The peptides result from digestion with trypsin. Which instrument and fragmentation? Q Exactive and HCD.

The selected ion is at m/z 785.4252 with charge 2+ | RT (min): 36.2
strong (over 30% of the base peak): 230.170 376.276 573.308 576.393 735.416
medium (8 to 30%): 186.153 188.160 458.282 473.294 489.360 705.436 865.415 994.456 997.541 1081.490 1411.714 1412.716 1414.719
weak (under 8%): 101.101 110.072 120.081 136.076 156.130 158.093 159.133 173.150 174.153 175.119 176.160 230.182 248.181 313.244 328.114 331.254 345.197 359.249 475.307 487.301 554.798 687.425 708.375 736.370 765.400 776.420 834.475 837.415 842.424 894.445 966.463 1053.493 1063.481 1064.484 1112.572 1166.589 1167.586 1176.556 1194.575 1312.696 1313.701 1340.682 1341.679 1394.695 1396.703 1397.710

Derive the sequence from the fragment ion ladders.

Charge 2+ and m/z 785.4252 put the neutral mass of the precursor at 1568.836 Da.

y ladder as read from the C-terminus, with water plus a proton (19.018) as the base:
y1 376.276: +357.258 = K(+229.16)
y2 489.360: +113.084 = L/I
y3 576.393: +87.033 = S
y4 705.436: +129.043 = E
y5 834.475: +129.039 = E
y6 997.541: +163.066 = Y
y7 1112.572: +115.031 = D
From the final y ion to the full peptide (MH+): 457.27 = a gap (could be D + L/I, or E + V, or M + P, after taking off the terminal +229.16, in either order)

b ions: N-terminus first, starting mass one proton (1.007):
b? 458.282: +457.275 = a gap (could be D + L/I, or E + V, or M + P, after taking off the terminal +229.16, in either order)
b? 573.308: +115.026 = D
b? 736.370: +163.062 = Y
b? 865.415: +129.045 = E
b? 994.456: +129.041 = E
b? 1081.490: +87.034 = S
b? 1194.575: +113.085 = L/I
The last b ion falls 357.26 short of MH+ minus water, which corresponds to K(+229.16)

Reading, N- to C-terminus: <gap 457.275>DYEESLK(+229.16) (unresolved stretches are given as masses). Any L could be I.

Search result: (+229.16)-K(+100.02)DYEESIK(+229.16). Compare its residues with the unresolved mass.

(+229.16)-K(+100.02) accounts for the 457.275 gap (calc. 457.274).
The whole peptide comes to 1568.834 Da, against 1568.836 measured.

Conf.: highly likely, 90%
Annotation: 136.076 immonium Y, 230.170 whole tag, 359.249 y1-NH3, 376.276 y1, 458.282 b1, 489.360 y2, 573.308 b2, 576.393 y3, 687.425 y4-H2O, 705.436 y4, 708.375 a3, 736.370 b3, 776.420 parent-H2O++, 834.475 y5, 837.415 a4, 865.415 b4, 966.463 a5, 994.456 b5, 997.541 y6, 1053.493 a6, 1063.481 b6-H2O, 1064.484 b6-H2O isotope, 1081.490 b6, 1112.572 y7, 1176.556 b7-H2O, 1194.575 b7